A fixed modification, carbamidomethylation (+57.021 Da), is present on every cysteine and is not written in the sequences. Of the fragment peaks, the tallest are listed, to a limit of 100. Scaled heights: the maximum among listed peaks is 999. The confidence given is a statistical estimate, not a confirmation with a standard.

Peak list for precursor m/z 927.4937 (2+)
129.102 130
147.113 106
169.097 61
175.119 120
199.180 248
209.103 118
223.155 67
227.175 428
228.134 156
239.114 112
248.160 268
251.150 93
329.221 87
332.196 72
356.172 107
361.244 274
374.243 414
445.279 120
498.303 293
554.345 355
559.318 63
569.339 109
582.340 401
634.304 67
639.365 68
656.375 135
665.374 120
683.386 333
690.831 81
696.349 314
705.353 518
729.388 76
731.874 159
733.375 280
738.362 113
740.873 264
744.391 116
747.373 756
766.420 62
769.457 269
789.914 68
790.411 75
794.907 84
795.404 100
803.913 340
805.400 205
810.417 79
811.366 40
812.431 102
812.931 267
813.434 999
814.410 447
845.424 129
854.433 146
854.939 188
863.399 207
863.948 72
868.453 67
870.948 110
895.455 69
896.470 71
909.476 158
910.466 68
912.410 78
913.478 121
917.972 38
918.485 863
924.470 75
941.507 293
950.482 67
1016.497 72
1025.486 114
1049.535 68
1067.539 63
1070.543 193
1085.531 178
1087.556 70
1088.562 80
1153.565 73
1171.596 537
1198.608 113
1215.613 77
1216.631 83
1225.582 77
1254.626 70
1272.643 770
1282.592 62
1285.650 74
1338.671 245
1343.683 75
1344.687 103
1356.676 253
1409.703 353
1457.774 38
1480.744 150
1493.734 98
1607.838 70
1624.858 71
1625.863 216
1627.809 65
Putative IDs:
  LLFAHTTEGDLSAHITK: very high, 99%
Calculated mass: 1852.9683 Da; Bond coverage: 15 of 16; Residues whose order the peaks leave open: G9-D10
Ion assignments:
129.10 y1-H2O
147.11 y1
199.18 a2
209.10 AH internal
223.16 HI-CO internal
227.18 b2
239.11 HT internal
248.16 y2
251.15 HI internal
332.20 LFA internal
356.17 FAH internal
361.24 y3
374.24 b3
445.28 b4
498.30 y4
554.35 a5
569.34 y5
582.34 b5
656.38 y6
665.37 b6-H2O
683.39 b6
696.35 y13-H2O++
705.35 y13++
731.87 y14-H2O++
738.36 b14-H2O++
740.87 y14++
747.37 b14++
766.42 b7-H2O
769.46 y7
794.91 b15-H2O++
795.40 b15-H2O++ iso1
803.91 b15++
805.40 y15-H2O++
814.41 y15++
854.43 b16++
854.94 b16++ iso1
870.95 y16++
913.48 b8
918.49 parent-H2O++
924.47 y9-NH3
941.51 y9
1070.54 y10
1085.53 b10
1171.60 y11
1198.61 b11
1254.63 y12-H2O
1272.64 y12
1285.65 b12
1338.67 b13-H2O
1356.68 b13
1409.70 y13
1480.74 y14
1493.73 b14
1627.81 y15

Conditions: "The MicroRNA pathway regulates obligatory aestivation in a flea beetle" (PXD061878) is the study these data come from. This sample is of Psylliodes chrysocephalus origin. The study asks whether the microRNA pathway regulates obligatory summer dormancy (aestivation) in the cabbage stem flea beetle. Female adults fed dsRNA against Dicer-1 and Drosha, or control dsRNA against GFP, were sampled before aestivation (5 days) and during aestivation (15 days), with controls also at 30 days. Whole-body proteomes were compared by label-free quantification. Recorded for this sample: material: whole body, adult females (pool of 4). Digestion enzyme: trypsin. MS2 spectra: HCD, acquired on Q Exactive.